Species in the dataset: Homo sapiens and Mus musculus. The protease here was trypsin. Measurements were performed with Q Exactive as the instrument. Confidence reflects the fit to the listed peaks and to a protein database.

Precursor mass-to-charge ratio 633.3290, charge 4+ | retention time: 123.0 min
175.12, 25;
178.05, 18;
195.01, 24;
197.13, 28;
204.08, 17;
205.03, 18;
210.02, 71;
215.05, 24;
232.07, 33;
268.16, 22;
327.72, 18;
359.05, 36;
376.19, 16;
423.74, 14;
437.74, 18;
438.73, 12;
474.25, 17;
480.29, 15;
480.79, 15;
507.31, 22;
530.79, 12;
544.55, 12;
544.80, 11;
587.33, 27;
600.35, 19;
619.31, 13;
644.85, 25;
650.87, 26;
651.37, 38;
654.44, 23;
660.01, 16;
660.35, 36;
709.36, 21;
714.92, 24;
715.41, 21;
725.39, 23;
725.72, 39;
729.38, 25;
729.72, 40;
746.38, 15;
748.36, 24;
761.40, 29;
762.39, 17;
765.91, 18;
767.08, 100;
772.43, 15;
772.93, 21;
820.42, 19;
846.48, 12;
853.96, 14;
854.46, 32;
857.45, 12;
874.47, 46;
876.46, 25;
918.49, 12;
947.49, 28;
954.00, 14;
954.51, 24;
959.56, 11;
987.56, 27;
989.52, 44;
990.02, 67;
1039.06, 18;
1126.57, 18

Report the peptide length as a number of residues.
The peptide is 21 residues long.

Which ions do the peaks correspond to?
175.12: y1
204.08: a2
232.07: b2
376.19: y3
438.73: y7^2
474.25: y8^2
530.79: y9^2
587.33: y10^2
619.31: y5
644.85: y11^2
709.36: y12^2
725.39: b6-H2O
729.38: y18^3
729.72: y18^3+i
748.36: y6
765.91: y13^2
767.08: y19^3
820.42: y20^3
876.46: y7
947.49: y8
1126.57: b19-NH3^2

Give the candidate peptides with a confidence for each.
AC(cam)LERIQELEDLLAKEKDNSR [confident]

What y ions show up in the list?
y1, y3, y5, y6, y7, y8, y9, y10, y11, y12, y13, y18, y19 and y20.

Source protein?
Lamin-B1 (LMNB1, P20700, Homo sapiens), residues 316 to 336.